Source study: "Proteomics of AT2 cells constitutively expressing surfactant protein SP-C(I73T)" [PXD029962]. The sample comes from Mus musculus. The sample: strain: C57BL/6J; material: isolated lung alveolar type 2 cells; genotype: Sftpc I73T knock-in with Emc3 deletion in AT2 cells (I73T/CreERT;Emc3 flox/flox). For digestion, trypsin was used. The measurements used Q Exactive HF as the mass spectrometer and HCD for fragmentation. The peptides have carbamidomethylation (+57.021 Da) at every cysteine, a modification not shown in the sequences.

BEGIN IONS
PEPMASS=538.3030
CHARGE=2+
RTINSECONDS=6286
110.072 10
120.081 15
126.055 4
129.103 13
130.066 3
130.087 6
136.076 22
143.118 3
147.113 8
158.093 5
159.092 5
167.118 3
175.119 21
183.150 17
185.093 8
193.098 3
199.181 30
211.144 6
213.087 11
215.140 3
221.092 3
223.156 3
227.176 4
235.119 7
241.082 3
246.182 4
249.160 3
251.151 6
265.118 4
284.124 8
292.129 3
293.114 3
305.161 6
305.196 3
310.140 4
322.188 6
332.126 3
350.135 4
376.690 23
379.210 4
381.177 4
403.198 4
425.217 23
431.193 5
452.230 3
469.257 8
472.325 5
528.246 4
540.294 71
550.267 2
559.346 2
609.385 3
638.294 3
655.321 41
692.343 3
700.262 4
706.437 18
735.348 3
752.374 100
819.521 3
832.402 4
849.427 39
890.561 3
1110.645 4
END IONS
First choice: LIPPDAFFR
Assignment confidence: high
Not ruled out: -
Modifications: none
Formula: C53H78N12O12
Calculated monoisotopic mass: 1074.5862 Da
Cleavages seen: 7 of 8
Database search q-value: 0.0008
Organism: Mus musculus
Ions assigned: [(752.374, "y6"), (540.294, "y4"), (655.321, "y5"), (849.427, "y7"), (199.181, "a2"), (376.690, "y6^2"), (425.217, "y7^2"), (175.119, "y1"), (183.150, "int(IP-CO)"), (120.081, "F immonium"), (213.087, "int(PD)"), (284.124, "int(PDA)"), (469.257, "y3"), (185.093, "int(PD-CO)"), (305.161, "y2-NH3"), (322.188, "y2"), (211.144, "int(IP)"), (158.093, "y1-NH3"), (431.193, "int(PDAF)"), (832.402, "y7-NH3"), (227.176, "b2"), (310.140, "int(PPD)"), (528.246, "int(PPDAF)"), (381.177, "int(PPDA)"), (638.294, "y5-NH3"), (735.348, "y6-NH3"), (452.230, "y3-NH3")]